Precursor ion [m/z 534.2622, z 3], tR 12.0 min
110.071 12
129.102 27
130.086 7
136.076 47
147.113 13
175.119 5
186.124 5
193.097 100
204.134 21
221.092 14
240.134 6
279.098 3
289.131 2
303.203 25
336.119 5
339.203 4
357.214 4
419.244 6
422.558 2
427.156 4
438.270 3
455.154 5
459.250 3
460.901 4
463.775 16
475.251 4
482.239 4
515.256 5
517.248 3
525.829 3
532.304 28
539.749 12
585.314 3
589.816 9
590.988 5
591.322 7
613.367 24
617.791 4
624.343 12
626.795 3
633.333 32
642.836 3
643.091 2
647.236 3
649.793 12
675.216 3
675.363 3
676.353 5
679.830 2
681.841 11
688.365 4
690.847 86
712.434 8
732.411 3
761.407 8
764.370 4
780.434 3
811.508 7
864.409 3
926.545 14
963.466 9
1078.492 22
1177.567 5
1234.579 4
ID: GYDSDHPRVVGDVGK (firm)
Elemental formula: C68H105N21O24 | Monoisotopic mass: 1599.7641 Da | Matched intensity: 72% | Backbone bonds with an ion: 10 of 14 | Protein's organism: Akkermansia muciniphila | Observed mass: 1599.765 Da
Peak labels: imm H (110.071), y1-H2O (129.102), y1-NH3 (130.086), imm Y (136.076), y1 (147.113), y2-H2O (186.124), a2 (193.097), y2 (204.134), b2 (221.092), int YD (279.098), y3 (303.203), b3 (336.119), y12^3+ (422.558), int DSDH (455.154), y13^3+ (460.901), y9^2+ (463.775), y5 (475.251), y14^3+ (515.256), y10^2+ (532.304), y11^2+ (589.816), int PRVVGD (624.343), y12^2+ (633.333), b12^2+ (649.793), y13-H2O^2+ (681.841), y13^2+ (690.847), y9 (926.545)
Probable second peptide in the scan: EKVVPGLQAK [z=2] - b3 (357.214), y6 (613.367), y7 (712.434), y8 (811.508)

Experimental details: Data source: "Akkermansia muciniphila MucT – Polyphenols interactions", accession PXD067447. The sample comes from Akkermansia muciniphila ATCC BAA-835. Experimental condition: strain: MucT (ATCC BAA-835); material: cells; medium: basal medium; treatment: vehicle control; time: 12 h. Peptides were generated by digestion with trypsin. Peptides were fragmented with HCD and the spectra were recorded on Orbitrap Exploris 480.